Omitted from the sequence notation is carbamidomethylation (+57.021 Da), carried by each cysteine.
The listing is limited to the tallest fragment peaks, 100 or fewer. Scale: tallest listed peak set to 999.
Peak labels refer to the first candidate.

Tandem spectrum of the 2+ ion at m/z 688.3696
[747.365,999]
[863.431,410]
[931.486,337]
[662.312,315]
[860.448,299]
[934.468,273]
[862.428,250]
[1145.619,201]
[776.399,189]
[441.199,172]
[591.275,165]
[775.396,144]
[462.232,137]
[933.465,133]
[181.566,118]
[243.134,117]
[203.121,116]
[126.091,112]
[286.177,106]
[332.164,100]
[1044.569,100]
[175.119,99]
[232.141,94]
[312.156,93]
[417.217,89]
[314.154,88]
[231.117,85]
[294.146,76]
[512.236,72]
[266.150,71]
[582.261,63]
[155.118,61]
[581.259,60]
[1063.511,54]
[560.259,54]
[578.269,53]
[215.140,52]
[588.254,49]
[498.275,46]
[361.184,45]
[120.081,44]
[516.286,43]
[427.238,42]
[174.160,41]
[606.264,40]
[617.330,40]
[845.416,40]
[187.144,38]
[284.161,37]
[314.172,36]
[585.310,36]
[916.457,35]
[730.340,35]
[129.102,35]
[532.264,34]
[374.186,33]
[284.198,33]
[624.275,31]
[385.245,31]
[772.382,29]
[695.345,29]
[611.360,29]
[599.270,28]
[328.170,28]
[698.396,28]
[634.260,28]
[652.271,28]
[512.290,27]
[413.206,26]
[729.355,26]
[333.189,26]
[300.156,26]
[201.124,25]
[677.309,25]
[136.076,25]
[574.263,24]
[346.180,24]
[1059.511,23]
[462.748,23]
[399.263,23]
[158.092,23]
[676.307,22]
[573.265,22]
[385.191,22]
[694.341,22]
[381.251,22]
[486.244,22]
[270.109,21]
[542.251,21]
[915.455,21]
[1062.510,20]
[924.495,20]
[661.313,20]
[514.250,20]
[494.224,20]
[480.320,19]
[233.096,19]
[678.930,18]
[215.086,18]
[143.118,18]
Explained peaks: 747.37 is y7 | 931.49 is y9 | 860.45 is y8 | 1145.62 is y11 | 462.23 is y4 | 203.12 is a2 | 286.18 is int(TLA) | 332.16 is b3 | 1044.57 is y10 | 175.12 is y1 | 417.22 is int(MTLA) | 314.15 is b3-18 | 231.12 is b2 | 498.28 is b5-18 | 516.29 is b5 | 427.24 is b4-18 | 730.34 is y7-17 | 374.19 is y7^2 | 611.36 is b6-18 | 328.17 is int(MTL-18) | 729.36 is y7-18 | 333.19 is y3 | 346.18 is int(MTL) | 399.26 is int(TLAL) | 158.09 is y1-17
Potential peptides:
  VMTLALPTSESAR (prob. 0.99)
Chemical formula: C58H102N16O20S
Mass error: +5.0 ppm
Explained intensity: 40%
Backbone bonds with an ion: 8 of 12
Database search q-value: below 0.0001
Protein: SED5-binding protein 2 (SFB2, P53953)
Position in protein: 584-596
Species: Saccharomyces cerevisiae
Residues whose order the peaks leave open: V1-M2, P7-S9, S11-A12

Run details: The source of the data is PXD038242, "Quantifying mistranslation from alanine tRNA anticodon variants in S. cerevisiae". Biological source: Saccharomyces cerevisiae. Conditions of this sample: material: cells; medium: medium lacking leucine and uracil. Proteins were subjected to digestion with trypsin. Acquisition: HCD on Orbitrap Eclipse.